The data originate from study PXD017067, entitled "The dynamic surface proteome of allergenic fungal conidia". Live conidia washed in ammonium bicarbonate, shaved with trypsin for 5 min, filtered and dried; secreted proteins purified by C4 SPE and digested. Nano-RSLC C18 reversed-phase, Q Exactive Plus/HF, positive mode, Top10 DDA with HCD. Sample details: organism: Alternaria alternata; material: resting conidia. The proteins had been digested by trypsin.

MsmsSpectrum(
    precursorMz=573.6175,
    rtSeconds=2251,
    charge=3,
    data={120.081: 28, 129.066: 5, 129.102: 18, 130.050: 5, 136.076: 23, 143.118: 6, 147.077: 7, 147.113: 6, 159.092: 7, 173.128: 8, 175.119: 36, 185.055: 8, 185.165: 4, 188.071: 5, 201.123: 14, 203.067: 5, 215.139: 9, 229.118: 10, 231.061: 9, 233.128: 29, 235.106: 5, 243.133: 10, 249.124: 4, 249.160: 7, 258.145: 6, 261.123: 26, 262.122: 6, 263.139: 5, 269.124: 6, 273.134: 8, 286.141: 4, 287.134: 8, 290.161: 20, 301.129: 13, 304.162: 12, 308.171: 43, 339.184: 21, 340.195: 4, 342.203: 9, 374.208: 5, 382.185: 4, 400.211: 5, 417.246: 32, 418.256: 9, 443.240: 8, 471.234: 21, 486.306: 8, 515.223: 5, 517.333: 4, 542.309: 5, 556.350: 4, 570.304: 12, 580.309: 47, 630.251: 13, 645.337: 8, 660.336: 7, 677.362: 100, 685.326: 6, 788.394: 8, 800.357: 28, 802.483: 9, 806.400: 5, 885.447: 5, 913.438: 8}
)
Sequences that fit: {"GIHYVDDLEPYIER": "99%"}
Mods: none; Formula: C78H115N19O25; Precursor mass error: -0.3 ppm; Bond coverage: 11 of 13
Labelled peaks: imm Y (136.076), a2 (143.118), y1 (175.119), internal DL-CO (201.123), internal DD-CO (203.067), internal LE-CO (215.139), internal DL (229.118), internal DD (231.061), internal PY-CO (233.128), internal LE (243.133), internal PY (261.123), internal YV (263.139), internal HY-CO (273.134), y2-NH3 (287.134), b3-H2O (290.161), internal HY (301.129), y2 (304.162), b3 (308.171), y5^2+ (339.184), internal PYI (374.208), y3 (417.246), a4 (443.240), b4 (471.234), internal HYVD (515.223), a5 (542.309), b5 (570.304), y4 (580.309), y5-NH3 (660.336), y5 (677.362), b6 (685.326), y6-H2O (788.394), b7 (800.357), y6 (806.400), a8 (885.447), b8 (913.438)